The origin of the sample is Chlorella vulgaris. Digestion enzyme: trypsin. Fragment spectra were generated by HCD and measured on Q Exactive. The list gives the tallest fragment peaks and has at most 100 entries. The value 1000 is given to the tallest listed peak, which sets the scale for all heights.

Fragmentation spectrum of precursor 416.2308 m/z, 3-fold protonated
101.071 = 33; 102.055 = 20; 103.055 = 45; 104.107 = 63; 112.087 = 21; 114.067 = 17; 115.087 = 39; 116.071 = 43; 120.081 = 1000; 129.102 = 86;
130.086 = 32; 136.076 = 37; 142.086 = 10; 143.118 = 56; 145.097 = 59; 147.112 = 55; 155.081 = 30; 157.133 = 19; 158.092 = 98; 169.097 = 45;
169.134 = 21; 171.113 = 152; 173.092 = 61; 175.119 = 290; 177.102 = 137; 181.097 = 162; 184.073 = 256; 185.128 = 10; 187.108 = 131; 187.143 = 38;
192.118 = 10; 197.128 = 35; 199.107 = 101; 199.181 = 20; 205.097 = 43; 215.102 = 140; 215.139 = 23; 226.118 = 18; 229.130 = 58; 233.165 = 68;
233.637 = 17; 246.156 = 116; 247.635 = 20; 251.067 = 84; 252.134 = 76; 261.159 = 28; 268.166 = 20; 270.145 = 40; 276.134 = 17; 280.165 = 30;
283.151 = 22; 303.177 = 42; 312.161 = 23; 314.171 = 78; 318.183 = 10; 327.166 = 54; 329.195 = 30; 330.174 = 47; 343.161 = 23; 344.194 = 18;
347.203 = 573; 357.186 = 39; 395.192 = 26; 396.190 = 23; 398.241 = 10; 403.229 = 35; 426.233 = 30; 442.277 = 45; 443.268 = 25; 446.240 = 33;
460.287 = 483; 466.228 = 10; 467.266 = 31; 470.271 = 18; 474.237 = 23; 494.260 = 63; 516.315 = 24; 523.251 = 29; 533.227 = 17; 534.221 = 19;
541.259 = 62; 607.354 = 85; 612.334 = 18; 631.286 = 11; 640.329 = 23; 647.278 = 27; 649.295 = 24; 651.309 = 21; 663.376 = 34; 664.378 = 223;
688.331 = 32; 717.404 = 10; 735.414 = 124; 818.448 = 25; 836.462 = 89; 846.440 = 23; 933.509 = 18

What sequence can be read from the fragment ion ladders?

The precursor, m/z 416.2308 with charge state 3+, has neutral mass 1245.671 Da.

y-ion ladder, read starting at the C-terminus, from H2O plus a proton (19.018):
y1 175.119: +156.101 = R
y2 246.156: +71.037 = A
y3 347.203: +101.047 = T
y4 460.287: +113.084 = L/I
y5 607.354: +147.067 = F
y6 664.378: +57.024 = G
y7 735.414: +71.036 = A
y8 836.462: +101.048 = T
y9 933.509: +97.047 = P
Taking the last y ion from MH+ leaves 313.17 = an unread stretch

b ions, from the N-terminus, starting at a proton (1.007):
b2 215.102: +214.095 = possibly D + V
b3 314.171: +99.069 = V
b ion 640.329: +326.158 = an unread stretch

Putting the steps together: (214.095 Da)VPTAGFLTAR. This is not a full sequence. Leu and Ile weigh the same, so both are written L.

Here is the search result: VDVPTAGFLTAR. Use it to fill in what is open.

- VD: calculated 214.095, observed 214.095
Whole peptide: calculated 1245.672 Da, measured 1245.671.

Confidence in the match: almost certain
Peak labels: 120.081 is imm(F), 347.203 is y(3), 460.287 is y(4), 175.119 is y(1), 664.378 is y(6), 181.097 is int PT-H2O, 171.113 is int PT-CO, 215.102 is b(2), 177.102 is int GF-CO, 187.108 is a(2), 735.414 is y(7), 246.156 is y(2), 199.107 is int PT, 158.092 is y(1)-NH3, 836.462 is y(8), 607.354 is y(5), 314.171 is b(3), 252.134 is int PTA-H2O, 233.165 is int FL-CO, 494.260 is b(5)-H2O, 173.092 is int TA, 145.097 is int TA-CO, 229.130 is y(2)-NH3, 327.166 is int PTAG, 330.174 is y(3)-NH3, 442.277 is y(4)-H2O, 205.097 is int GF, 270.145 is int PTA, 187.143 is int LT-CO, 197.128 is int VP, 467.266 is y(9)^2, 155.081 is int TA-H2O, 329.195 is y(3)-H2O, 261.159 is int FL, 818.448 is y(8)-H2O, 215.139 is int LT, 640.329 is b(7), 474.237 is int PTAGF, 112.087 is imm(R-NH3), 169.134 is int VP-CO, 933.509 is y(9), 612.334 is a(7), 276.134 is int AGF, 717.404 is y(7)-H2O, 318.183 is int GFL